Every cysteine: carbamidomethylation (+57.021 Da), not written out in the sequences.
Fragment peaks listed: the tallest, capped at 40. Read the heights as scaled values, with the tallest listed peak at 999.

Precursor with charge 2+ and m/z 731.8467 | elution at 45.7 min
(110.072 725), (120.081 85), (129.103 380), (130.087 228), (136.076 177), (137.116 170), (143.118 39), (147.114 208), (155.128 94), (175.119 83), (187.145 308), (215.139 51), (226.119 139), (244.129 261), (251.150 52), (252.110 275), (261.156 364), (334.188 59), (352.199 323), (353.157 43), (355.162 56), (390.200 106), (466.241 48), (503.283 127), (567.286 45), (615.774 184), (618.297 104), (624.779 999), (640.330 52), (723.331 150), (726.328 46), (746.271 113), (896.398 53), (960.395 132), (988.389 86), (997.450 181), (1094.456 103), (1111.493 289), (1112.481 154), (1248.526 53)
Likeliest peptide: TIHNTYDDIENK - 99%
Formula: C62H95N17O24 | Theoretical neutral mass: 1461.6736 Da | Precursor mass error: +3.6 ppm | Share of listed intensity explained: 82% | Observed mass: 1461.679 Da | Residues whose order the peaks leave open: T1-I2, Y6-D8
Peak labels: imm H at 110.072 | y1-H2O at 129.103 | y1-NH3 at 130.087 | imm Y at 136.076 | y1 at 147.114 | a2 at 187.145 | b2 at 215.139 | y2-NH3 at 244.129 | internal IH at 251.150 | internal HN at 252.110 | y2 at 261.156 | b3-H2O at 334.188 | b3 at 352.199 | internal HNT at 353.157 | y3 at 390.200 | b4 at 466.241 | y4 at 503.283 | b5 at 567.286 | y10-H2O²⁺ at 615.774 | y10²⁺ at 624.779 | precursor-NH3²⁺ at 723.331 | y7 at 896.398 | b8 at 960.395 | y8 at 997.450 | y9-NH3 at 1094.456 | y9 at 1111.493

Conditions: The sample material stems from Homo sapiens. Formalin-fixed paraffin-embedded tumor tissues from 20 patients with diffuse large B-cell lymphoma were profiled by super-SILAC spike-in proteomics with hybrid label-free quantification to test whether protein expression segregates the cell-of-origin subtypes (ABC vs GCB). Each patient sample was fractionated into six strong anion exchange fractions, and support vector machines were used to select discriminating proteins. The peptide ions were fragmented by HCD.